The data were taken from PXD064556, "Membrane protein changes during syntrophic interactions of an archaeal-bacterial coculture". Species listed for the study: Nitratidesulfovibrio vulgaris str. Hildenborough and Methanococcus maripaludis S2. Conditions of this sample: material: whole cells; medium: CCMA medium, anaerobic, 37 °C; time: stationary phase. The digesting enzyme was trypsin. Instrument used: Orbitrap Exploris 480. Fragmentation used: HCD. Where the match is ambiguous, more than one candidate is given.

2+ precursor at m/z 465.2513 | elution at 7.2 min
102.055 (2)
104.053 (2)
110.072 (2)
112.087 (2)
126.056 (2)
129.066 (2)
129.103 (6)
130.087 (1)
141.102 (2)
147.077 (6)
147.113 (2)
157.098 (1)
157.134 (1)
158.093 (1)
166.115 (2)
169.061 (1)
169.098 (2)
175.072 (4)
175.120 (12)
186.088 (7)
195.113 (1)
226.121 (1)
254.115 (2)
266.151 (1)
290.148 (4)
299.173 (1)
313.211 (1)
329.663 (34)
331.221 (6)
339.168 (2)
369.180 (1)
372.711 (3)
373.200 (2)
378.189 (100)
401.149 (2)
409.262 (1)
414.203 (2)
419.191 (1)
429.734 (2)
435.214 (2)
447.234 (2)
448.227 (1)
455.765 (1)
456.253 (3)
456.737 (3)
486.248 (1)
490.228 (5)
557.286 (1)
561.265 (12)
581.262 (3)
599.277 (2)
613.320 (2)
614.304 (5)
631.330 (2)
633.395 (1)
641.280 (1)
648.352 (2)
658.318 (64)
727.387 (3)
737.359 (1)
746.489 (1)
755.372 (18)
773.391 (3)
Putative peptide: ANLGAGDRR
Chance of being right: 99%
Not ruled out: none in contention
Mods: none
Formula: C36H64N16O13
Monoisotopic mass: 928.4839 Da
Precursor mass error: +4.5 ppm
Backbone bonds with an ion: 5 of 8
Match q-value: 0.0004
From protein: Glycoside hydrolase family 57 N-terminal domain-containing protein (DVU_2472, Q728Y0)
Position in protein: 703-711
Fragment assignments:
y1	175.12
y2	331.22
y6	631.33
y7²⁺	372.71
y8²⁺	429.73
b2	186.09
b3	299.17
b7	599.28
b8	755.37
b8²⁺	378.19
y2-H2O	313.21
y4-NH3	486.25
y5-NH3	557.29
y6-H2O	613.32
y6-NH3	614.30
y7-NH3	727.39
b2-NH3	169.06
b4-NH3	339.17
b7-H2O	581.26
a2	158.09
p-NH3²⁺	456.74
int. GA	129.07
imm R-NH3	112.09
Looks chimeric with: SSPPAAEDR/2 at m/z 465.22, with b2 175.07, y2 290.15, b4 369.18, y3 419.19, y4 490.23, y5 561.27, y6 658.32